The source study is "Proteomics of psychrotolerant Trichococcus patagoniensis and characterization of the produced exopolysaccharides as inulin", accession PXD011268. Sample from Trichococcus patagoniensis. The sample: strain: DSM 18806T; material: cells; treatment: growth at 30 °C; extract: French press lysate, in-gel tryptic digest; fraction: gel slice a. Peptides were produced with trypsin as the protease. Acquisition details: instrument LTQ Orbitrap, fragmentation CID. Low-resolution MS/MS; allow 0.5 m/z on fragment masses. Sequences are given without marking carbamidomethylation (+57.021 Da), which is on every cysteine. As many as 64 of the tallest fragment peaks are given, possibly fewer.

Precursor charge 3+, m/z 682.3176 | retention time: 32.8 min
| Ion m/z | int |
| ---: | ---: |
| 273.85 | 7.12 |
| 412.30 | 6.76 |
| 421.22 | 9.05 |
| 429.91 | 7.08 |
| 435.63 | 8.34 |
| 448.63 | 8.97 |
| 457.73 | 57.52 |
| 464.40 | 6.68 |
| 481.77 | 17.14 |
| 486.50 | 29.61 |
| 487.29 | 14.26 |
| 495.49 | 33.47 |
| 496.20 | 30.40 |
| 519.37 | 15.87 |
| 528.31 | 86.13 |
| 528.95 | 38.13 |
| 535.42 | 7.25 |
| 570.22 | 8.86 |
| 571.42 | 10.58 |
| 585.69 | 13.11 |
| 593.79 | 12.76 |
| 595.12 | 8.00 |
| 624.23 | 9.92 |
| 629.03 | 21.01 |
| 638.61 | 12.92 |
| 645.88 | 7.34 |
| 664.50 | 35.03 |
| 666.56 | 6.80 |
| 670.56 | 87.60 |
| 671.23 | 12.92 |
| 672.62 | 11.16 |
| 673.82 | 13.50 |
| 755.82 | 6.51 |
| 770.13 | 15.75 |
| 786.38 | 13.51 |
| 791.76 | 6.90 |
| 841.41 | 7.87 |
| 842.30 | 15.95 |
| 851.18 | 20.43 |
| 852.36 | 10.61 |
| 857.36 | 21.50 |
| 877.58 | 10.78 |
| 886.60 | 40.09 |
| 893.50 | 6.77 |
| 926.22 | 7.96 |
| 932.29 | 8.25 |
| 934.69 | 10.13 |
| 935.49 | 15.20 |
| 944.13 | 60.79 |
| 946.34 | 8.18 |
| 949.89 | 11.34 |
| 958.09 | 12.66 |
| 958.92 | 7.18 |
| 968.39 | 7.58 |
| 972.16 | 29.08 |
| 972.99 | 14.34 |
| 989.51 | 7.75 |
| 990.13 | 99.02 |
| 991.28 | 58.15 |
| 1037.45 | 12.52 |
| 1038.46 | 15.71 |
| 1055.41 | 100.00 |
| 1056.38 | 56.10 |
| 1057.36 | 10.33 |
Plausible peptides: {"TGDAEM(+15.99)HTMPTSTVFYLK": "high"}
Modifications: oxidation on M6
Calculated monoisotopic mass: 2043.9282 Da
Backbone bonds with an ion: 11 of 17
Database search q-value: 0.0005
Protein match: Oligopeptide transport system substrate-binding protein (C8U37_10833, A0A2T5IKW5)
Taxon: Trichococcus patagoniensis
Neutral mass: 2043.931 Da
Stretches of unproven order: T1-G2, M6-T8, P10-T11, T13-V14, F15-Y16
Interpreted peaks: b3 (273.85), b8 2+ (429.91), b9-H2O 2+ (486.50), b9 2+ (495.49), y9 2+ (528.31), y4 (570.22), y10 2+ (593.79), b11 2+ (595.12), b12 2+ (638.61), y6 (770.13), y13 2+ (786.38), y14 2+ (851.18), y7 (857.36), y15 2+ (886.60), b16 2+ (893.50), y16 2+ (944.13), b17 2+ (949.89), y17 2+ or b9-H2O (972.16), b9 (990.13), b9 isotope (991.28), y9 (1055.41), y9 isotope (1056.38)